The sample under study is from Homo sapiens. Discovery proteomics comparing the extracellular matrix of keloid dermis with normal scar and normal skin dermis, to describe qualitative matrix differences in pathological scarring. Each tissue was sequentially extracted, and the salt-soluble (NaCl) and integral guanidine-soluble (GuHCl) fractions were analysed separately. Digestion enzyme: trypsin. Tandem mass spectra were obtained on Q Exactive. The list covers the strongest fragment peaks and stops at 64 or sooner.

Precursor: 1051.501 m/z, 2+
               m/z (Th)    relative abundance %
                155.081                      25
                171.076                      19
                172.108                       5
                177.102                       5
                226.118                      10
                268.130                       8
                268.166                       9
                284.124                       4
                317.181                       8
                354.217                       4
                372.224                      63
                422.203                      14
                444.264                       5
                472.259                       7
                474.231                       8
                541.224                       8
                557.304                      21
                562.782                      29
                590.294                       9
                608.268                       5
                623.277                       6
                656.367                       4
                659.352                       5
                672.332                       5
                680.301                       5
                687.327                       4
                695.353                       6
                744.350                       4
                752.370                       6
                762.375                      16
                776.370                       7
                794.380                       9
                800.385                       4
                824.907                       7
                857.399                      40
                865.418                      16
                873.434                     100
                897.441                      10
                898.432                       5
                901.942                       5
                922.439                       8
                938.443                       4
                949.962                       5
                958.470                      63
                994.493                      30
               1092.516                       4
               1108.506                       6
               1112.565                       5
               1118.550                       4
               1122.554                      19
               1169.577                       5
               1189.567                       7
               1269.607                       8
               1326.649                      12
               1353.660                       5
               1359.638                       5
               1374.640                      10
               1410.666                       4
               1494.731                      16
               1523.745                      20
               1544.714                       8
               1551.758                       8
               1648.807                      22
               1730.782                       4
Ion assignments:
372.224	y4
557.304	y6 +GQ
672.332	y7 +D
800.385	y9 +GA
897.441	y10 +P
994.493	y11 +P
1122.554	y13 +AG
1326.649	y15 +GF
1494.731	y17 +PA
1551.758	y18 +G
1648.807	y19 +P
824.907	y19^2+
873.434	y20^2+ +P
901.942	y21^2+ +G
958.470	y22^2+ +P[Oxidation]
608.268	b7
1108.506	b13
1359.638	b16 +PPG
1730.782	b20
949.962	y22-NH3^2+
155.081	internal-GP
171.076	internal-P[Oxidation]G
226.118	internal-QP
268.130	internal-P[Oxidation]GP
422.203	internal-P[Oxidation]GPPG
Sequences that fit:
- GEP[Oxidation]GPPGPAGFAGPPGADGQPGAK [70%]
Measured neutral mass: 2100.987 Da